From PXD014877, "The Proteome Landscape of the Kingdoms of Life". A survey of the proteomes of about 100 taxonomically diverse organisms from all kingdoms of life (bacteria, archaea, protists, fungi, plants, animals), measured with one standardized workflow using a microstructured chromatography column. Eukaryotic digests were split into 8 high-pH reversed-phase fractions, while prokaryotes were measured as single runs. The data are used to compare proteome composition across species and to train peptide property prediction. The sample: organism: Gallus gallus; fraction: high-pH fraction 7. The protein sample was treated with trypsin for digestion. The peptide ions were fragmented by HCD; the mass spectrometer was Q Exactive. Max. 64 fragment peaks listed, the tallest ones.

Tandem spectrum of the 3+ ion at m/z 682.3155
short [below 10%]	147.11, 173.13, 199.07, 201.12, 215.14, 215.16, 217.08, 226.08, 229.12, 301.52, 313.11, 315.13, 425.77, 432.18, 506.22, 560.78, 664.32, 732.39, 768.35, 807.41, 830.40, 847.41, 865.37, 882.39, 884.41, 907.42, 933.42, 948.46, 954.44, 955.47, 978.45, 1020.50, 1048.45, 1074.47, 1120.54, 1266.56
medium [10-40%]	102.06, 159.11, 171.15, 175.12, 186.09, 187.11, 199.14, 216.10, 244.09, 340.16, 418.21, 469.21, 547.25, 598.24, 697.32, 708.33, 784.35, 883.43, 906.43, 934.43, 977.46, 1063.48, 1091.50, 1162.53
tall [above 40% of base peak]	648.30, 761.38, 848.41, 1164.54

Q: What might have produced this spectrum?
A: VSPGGQEEVANESLTENER (0.99)

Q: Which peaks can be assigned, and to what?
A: {"imm. E": 102.06, "a2": 159.11, "int SL-CO": 173.13, "y1": 175.12, "int GQ": 186.09, "b2": 187.11, "int ES-H2O": 199.07, "int SL": 201.12, "int LT": 215.14, "int NE-CO": 216.10, "int ES": 217.08, "int NE-H2O": 226.08, "int EV": 229.12, "int NE": 244.09, "int GQE": 315.13, "int PGGQ": 340.16, "y3": 418.21, "int PGGQE": 469.21, "y4": 547.25, "int PGGQEE": 598.24, "y5": 648.30, "y6": 761.38, "b8": 784.35, "y7-H2O": 830.40, "y7": 848.41, "y8": 977.46, "y9-NH3": 1074.47, "y9": 1091.50, "y10": 1162.53, "b13-H2O": 1266.56}

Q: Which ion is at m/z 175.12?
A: The peak at m/z 175.12 is y1: the last residue (R), charge 1+.